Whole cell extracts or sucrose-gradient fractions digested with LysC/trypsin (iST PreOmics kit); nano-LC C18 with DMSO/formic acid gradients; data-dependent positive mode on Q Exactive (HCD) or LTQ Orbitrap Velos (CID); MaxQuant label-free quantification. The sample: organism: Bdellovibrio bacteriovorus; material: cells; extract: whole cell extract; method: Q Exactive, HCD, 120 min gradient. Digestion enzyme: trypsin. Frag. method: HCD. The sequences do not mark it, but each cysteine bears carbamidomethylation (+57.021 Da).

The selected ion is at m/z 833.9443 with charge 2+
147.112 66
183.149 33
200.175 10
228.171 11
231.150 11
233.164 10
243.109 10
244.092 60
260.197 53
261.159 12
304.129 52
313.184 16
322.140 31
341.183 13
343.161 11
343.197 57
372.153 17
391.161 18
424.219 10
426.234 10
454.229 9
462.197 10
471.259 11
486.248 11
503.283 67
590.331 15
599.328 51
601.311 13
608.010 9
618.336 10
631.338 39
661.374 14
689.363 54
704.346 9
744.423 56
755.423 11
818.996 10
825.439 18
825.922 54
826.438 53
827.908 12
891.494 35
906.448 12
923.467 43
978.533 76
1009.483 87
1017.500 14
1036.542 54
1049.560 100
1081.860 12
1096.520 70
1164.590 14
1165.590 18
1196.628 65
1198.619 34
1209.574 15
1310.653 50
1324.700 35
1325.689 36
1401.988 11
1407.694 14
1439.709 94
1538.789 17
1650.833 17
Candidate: KVDQFASFLQNELK
Certainty: 0.99
Next best: none
Modified residues: none
Explained intensity: 62%
From protein: Long-chain-fatty-acid--CoA ligase (fadD, Q6MM42)
Location: 57-70
Residues the ladder does not order: N11-E12
Fragment assignments: 1049.560 y9; 1439.709 y12; 978.533 y8; 503.283 y4; 147.112 y1; 1196.628 y10; 244.092 int DQ; 343.197 b3; 744.423 y6; 689.363 b6; 1036.542 b9; 260.197 y2; 923.467 b8; 631.338 y5; 1324.700 y11; 891.494 y7; 391.161 int DQF; 825.439 parent-NH3++; 1165.590 b10 13C; 372.153 int QNE; 1538.789 y13; 590.331 a5; 1407.694 b12; 1164.590 b10; 906.448 b8-NH3; 261.159 int FL; 228.171 b2; 471.259 b4; 343.161 int VDQ; 486.248 y4-NH3; 618.336 b5; 200.175 a2; 462.197 int DQFA; 243.109 int QN; 233.164 int FL-CO; 454.229 b4-NH3; 704.346 b12++